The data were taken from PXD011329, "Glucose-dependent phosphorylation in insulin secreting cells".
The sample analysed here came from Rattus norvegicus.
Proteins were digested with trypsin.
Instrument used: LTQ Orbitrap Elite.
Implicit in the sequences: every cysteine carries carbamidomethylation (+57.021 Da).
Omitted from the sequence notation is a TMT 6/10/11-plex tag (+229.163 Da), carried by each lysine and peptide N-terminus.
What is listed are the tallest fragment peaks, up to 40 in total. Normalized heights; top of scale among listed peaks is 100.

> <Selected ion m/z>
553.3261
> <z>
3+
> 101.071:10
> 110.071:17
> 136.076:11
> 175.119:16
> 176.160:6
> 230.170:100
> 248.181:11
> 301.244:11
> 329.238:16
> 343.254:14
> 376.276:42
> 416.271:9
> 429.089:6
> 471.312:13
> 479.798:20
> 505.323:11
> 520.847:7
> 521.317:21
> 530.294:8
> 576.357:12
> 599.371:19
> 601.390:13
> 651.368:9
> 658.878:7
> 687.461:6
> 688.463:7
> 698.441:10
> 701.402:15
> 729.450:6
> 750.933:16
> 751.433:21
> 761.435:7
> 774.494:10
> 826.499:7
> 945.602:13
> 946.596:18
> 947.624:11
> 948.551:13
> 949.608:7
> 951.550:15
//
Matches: {"LQQVQAGQAEK": "almost certain, 99%"}
Modifications: only the fixed ones
Elemental formula: C66[13C]8H126N18[15N]2O22
Calculated monoisotopic mass: 1656.9565 Da
Precursor mass error: +0.0 ppm
Matched intensity: 41%
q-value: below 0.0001
Neutral mass: 1656.956 Da
Ion assignments:
cleaved tag: 230.170
y1: 376.276
b3: 599.371
b1: 343.254
b2: 471.312
y3: 576.357
y2: 505.323
imm(Q): 101.071
b4: 698.441
b5: 826.499
y5: 761.435